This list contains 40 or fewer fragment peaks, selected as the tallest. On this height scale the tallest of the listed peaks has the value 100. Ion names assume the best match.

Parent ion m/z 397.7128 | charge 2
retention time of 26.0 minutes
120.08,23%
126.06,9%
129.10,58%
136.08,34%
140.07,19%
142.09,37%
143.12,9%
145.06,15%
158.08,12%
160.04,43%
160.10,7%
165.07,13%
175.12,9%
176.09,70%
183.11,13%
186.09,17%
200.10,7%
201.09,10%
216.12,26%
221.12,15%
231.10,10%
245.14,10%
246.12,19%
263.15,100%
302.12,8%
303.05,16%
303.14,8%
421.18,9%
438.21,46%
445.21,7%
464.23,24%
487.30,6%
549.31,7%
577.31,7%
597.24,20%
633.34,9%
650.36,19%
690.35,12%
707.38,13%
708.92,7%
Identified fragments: 136.08 = imm. Y; 464.23 = b(4)+; 650.36 = y(5)+; 145.06 = b(2)+; 707.38 = y(6)+; 690.35 = y(6)-NH3+; 201.09 = y(2)-NH3+; 633.34 = y(5)-NH3+; 200.10 = y(2)-H2O+; 549.31 = a(5)+; 577.31 = b(5)+; 487.30 = y(4)+
Candidate sequences:
* SGYRIQA, probability 0.99
Modified residues: none; Elemental formula: C34H55N11O11; Precursor error: +3.5 ppm; Share of listed intensity explained: 20%; Backbone bonds with an ion: 5 of 6; Protein: Lipolysis-stimulated lipoprotein receptor (LSR, Q86X29); Precursor neutral mass: 793.411 Da; Specificity: one end was not made by the enzyme; Order taken from the database: Q6-A7

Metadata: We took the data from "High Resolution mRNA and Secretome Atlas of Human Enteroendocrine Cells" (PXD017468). Source species: Homo sapiens. Conditioned medium collected 24 h after 10 µM forskolin stimulation; 10 kDa filtrate peptides desalted by C18 and SCX STAGE tips; nano-LC on Poroshell C18 (95 min gradient), Orbitrap HF-X, data-dependent top-15 HCD. Conditions of this sample: material: organoid conditioned medium; treatment: forskolin; dose: 10 µM; time: 24 h secretion after 5 days differentiation; extract: 10 kDa filtrate, endogenous peptides. For digestion, trypsin was used. Peptides were fragmented with HCD.